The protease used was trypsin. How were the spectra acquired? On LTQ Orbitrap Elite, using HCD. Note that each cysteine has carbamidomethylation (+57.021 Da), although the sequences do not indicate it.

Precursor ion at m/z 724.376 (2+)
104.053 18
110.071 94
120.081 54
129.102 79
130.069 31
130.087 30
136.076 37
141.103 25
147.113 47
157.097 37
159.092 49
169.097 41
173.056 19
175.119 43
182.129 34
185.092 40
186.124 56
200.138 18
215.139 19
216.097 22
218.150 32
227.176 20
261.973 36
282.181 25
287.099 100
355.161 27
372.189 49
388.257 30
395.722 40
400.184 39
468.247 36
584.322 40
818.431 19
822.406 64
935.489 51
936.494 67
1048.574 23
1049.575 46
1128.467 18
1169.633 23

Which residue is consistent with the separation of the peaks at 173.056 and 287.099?
The spacing comes out at 114.043. That corresponds to asparagine (N), residue mass 114.043.

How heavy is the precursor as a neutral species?
1446.737 Da, calculated as (m/z − 1.00728) × 2.

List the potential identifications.
- GDNLLISMDTGIAK, probability 0.99

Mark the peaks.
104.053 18 imm M
110.071 94 ?
120.081 54 ?
129.102 79 y1-H2O
130.069 31 ?
130.087 30 y1-NH3
136.076 37 ?
141.103 25 ?
147.113 47 y1
157.097 37 ?
159.092 49 ?
169.097 41 ?
173.056 19 b2
175.119 43 ?
182.129 34 ?
185.092 40 ?
186.124 56 ?
200.138 18 y2-H2O
215.139 19 ?
216.097 22 ?
218.150 32 y2
227.176 20 ?
261.973 36 ?
282.181 25 ?
287.099 100 b3
355.161 27 ?
372.189 49 a4
388.257 30 y4
395.722 40 ?
400.184 39 b4
468.247 36 y9++
584.322 40 ?
818.431 19 ?
822.406 64 y8
935.489 51 y9
936.494 67 ?
1048.574 23 y10
1049.575 46 ?
1128.467 18 ?
1169.633 23 ?

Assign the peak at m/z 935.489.
Peak at m/z 935.489, assigned y9: the last 9 residues (ISMDTGIAK), charge 1+.

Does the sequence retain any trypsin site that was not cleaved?
It has none.